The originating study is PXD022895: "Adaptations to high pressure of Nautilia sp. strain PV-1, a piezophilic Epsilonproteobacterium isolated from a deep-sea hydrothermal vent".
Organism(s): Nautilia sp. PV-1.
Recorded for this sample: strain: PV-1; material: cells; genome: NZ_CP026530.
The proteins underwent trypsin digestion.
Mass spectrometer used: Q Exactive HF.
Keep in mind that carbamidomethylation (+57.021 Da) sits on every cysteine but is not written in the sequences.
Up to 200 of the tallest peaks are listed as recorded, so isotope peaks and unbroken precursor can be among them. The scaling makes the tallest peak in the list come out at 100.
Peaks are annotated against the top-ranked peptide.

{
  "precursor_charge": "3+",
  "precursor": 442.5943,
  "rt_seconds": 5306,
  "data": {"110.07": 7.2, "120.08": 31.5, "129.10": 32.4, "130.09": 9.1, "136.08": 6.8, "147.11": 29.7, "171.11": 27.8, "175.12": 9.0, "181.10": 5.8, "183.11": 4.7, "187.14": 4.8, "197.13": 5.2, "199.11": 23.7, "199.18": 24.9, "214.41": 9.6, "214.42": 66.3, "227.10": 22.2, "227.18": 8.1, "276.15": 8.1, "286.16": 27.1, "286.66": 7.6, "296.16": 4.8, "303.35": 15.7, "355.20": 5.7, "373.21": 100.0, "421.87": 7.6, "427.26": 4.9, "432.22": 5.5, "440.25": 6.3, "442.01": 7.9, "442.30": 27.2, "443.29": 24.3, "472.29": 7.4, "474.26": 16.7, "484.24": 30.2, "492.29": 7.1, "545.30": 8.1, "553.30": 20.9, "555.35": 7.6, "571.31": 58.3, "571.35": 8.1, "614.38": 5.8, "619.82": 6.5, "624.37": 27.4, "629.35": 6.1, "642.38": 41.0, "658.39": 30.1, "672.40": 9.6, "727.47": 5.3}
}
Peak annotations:
ion	m/z
y1 +K	147.11
y2 +E	276.15
y3 +P	373.21
y4 +T	474.26
y5 +P	571.31
y5²⁺	286.16
b5	555.35
b6 +S	642.38
y1-H2O	129.10
y1-NH3	130.09
y3-H2O	355.20
y5-H2O	553.30
b6-H2O	624.37
int(PT-CO)	171.11
int(PT-H2O)	181.10
int(PT)	199.11
int(PE)	227.10
int(PTP)	296.16
int(LELA)	427.26
y5²⁺ M+1	286.66
Proposed peptide: KLELASIPTPEK
Match confidence: 99%
Modified residues: none | Chemical formula: C60H104N14O19 | Monoisotopic mass: 1324.7602 Da | Precursor error: +0.6 ppm | Share of listed intensity explained: 55% | Bonds covered: 7 of 11 | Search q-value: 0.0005 | Observed mass: 1324.761 Da | Residues whose order the peaks leave open: K1-A5